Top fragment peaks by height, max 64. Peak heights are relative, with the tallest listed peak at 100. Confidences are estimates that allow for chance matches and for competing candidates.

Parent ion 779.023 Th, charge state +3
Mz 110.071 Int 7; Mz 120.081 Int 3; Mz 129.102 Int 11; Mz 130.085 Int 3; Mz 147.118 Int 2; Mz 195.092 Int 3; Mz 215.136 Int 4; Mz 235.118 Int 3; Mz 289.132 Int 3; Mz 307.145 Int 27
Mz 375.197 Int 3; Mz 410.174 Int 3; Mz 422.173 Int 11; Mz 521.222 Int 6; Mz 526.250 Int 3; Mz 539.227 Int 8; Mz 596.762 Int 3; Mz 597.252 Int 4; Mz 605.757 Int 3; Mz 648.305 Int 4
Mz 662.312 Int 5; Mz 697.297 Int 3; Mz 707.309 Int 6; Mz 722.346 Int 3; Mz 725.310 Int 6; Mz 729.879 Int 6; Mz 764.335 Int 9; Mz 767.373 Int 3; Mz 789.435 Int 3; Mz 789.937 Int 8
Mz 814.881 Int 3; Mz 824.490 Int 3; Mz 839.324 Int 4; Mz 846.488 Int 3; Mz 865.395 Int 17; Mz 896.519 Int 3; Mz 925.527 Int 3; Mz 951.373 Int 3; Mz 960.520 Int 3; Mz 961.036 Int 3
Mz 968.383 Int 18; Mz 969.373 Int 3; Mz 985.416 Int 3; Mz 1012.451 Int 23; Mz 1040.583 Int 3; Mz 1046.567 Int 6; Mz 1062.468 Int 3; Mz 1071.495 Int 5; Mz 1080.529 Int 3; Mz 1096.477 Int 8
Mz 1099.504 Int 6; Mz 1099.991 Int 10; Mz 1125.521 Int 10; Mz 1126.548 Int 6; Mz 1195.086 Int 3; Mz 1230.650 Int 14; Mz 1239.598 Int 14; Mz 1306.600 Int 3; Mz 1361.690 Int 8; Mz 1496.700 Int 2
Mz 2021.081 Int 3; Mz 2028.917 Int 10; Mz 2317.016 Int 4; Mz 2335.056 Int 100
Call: HGQSEWNEKNLFTGWVDC[Carbamidomethyl]K 0.99
Modified residues: carbamidomethylation on C18 | Formula: C103H147N29O32S | Calculated mass: 2334.0488 Da | Share of listed intensity explained: 69% | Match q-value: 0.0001
Fragment ions: 307.145 [y2], 422.173 [y3], 707.309 [y5], 764.335 [y6], 865.395 [y7], 1012.451 [y8], 1125.521 [y9], 1239.598 [y10], 1496.700 [y12], 1099.504 [y18 2+], 410.174 [b4], 539.227 [b5], 725.310 [b6], 968.383 [b8], 1096.477 [b9], 605.757 [b10 2+], 662.312 [b11 2+], 814.881 [b14 2+], 2028.917 [b17], 129.102 [y1-H2O], 130.085 [y1-NH3], 289.132 [y2-H2O], 1062.468 [y17-NH3 2+], 951.373 [b8-NH3], 596.762 [b10-H2O 2+], 597.252 [b10-NH3 2+], 1306.600 [b11-NH3], 2335.056 [precursor], 110.071 [H immonium], 120.081 [F immonium]

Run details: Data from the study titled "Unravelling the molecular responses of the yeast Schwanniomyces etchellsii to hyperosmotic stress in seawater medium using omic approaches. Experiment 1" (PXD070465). Conditions of this sample: organism: Schwanniomyces etchellsii; strain: CECT 11406; material: yeast cells. Digestion enzyme: trypsin. What were the spectra measured on? TripleTOF 6600+.